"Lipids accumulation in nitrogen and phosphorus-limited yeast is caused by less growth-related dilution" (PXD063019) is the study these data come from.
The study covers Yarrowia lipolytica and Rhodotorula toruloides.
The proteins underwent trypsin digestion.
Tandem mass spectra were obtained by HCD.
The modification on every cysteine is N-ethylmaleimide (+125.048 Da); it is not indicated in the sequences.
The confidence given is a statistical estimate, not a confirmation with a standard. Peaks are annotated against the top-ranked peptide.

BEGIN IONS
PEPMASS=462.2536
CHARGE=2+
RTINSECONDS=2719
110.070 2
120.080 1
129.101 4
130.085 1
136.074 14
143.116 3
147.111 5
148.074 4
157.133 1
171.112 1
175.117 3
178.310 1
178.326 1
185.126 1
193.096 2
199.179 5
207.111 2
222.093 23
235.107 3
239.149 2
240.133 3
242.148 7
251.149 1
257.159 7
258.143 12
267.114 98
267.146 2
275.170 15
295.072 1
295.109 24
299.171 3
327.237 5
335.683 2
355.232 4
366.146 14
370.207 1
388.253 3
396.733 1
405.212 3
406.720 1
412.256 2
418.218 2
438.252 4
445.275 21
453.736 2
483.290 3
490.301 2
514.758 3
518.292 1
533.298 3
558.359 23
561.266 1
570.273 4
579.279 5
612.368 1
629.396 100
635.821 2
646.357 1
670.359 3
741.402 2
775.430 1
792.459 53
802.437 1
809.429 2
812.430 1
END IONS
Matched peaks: 147.111 y1 | 275.170 y2 | 388.253 y3 | 445.275 y4 | 558.359 y5 | 629.396 y6 | 792.459 y7 | 396.733 y7²⁺ | 295.109 b2 | 366.146 b3 | 129.101 y1-H2O | 130.085 y1-NH3 | 257.159 y2-H2O | 258.143 y2-NH3 | 612.368 y6-NH3 | 775.430 y7-NH3 | 267.114 a2 | 453.736 prec-NH3²⁺ | 143.116 int(LG-CO) | 157.133 int(AL-CO) | 171.112 int(LG) | 185.126 int(AL) | 207.111 int(YA-CO) | 235.107 int(YA) | 242.148 int(IQ) | 299.171 int(GIQ) | 355.232 int(ALGI) | 405.212 int(YALG) | 412.256 int(LGIQ) | 136.074 immonium Y
Likeliest peptide: MYALGIQK - 99%
Modified residues: none | Elemental formula: C42H70N10O11S | Calculated mass: 922.4946 Da | Precursor error: -2.1 ppm | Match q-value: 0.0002 | Measured neutral mass: 922.493 Da